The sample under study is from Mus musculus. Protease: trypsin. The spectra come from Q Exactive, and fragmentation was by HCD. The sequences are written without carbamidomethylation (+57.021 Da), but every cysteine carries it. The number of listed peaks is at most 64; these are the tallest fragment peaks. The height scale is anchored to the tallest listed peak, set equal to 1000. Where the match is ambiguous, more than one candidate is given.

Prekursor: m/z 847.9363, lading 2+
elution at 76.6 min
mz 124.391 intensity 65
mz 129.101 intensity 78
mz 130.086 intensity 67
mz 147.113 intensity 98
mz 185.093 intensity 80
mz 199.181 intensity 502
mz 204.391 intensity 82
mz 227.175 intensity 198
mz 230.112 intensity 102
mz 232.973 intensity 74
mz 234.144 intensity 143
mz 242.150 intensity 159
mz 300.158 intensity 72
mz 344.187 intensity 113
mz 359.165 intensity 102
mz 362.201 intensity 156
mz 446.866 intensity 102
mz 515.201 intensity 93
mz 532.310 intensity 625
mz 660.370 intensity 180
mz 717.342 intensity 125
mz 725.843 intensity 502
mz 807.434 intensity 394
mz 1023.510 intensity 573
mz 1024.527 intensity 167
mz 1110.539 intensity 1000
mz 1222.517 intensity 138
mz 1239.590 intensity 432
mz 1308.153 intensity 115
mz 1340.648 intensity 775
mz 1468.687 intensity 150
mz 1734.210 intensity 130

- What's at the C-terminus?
  Lysine (K)

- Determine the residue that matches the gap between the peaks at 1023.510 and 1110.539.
  The spacing comes out at 87.029. That corresponds to serine (S), residue mass 87.032.

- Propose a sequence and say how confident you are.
  - LLQTESSEFQGLQSK 99%

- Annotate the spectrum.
  129.101 -> y1-H2O, 130.086 -> y1-NH3, 147.113 -> y1, 199.181 -> a2, 227.175 -> b2, 230.112 -> internal QT, 234.144 -> y2, 242.150 -> internal LQ, 362.201 -> y3, 532.310 -> y5, 660.370 -> y6, 725.843 -> y13-H2O(2+), 807.434 -> y7, 1023.510 -> y9, 1110.539 -> y10, 1239.590 -> y11, 1468.687 -> y13

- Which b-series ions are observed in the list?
  b2.

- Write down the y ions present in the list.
  y1, y2, y3, y5, y6, y7, y9, y10, y11 and y13.